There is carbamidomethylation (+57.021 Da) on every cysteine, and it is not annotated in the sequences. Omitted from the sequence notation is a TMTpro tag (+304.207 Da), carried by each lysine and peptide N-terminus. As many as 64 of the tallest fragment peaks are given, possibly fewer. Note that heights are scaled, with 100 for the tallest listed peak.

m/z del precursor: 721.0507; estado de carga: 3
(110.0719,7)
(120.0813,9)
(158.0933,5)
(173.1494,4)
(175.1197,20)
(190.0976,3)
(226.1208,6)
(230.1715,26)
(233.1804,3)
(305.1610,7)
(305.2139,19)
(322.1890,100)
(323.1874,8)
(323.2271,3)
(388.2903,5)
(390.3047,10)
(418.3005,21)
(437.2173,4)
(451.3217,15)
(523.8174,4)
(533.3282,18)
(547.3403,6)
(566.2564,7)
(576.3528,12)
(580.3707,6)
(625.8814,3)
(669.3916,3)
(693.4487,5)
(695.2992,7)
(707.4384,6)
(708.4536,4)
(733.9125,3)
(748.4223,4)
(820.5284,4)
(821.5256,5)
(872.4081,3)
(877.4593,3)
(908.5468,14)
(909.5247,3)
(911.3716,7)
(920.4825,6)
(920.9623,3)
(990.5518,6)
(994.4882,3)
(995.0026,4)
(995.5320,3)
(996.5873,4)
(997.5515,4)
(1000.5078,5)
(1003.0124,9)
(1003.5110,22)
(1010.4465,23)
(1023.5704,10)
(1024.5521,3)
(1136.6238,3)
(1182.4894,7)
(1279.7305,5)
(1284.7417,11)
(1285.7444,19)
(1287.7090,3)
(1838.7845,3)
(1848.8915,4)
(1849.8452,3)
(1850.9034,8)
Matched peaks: {"120.0813": "imm. F", "158.0933": "y1-NH3", "175.1197": "y1", "305.1610": "y2-NH3", "305.2139": "tag ion", "322.1890": "y2", "390.3047": "a1", "418.3005": "b1", "437.2173": "y3", "547.3403": "b2", "566.2564": "y4", "576.3528": "b5 2+", "625.8814": "b6 2+", "669.3916": "b7 2+", "695.2992": "y5", "733.9125": "b8 2+", "872.4081": "y12 2+", "911.3716": "y7", "920.4825": "b11 2+", "1010.4465": "y8", "1182.4894": "y10"}
Peptide candidates:
1) IEKGDVSEEEDFR (very high, 99%)
Error: +4.9 ppm
Share of listed intensity explained: 49%
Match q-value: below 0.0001
Protein's organism: Mus musculus
Neutral mass: 2160.130 Da
Order taken from the database: G4-D5

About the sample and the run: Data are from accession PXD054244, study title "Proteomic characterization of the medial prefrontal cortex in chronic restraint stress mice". The sample comes from Mus musculus. The sample: material: medial prefrontal cortex. Digestion enzyme: trypsin. MS/MS acquired on Orbitrap Fusion Lumos.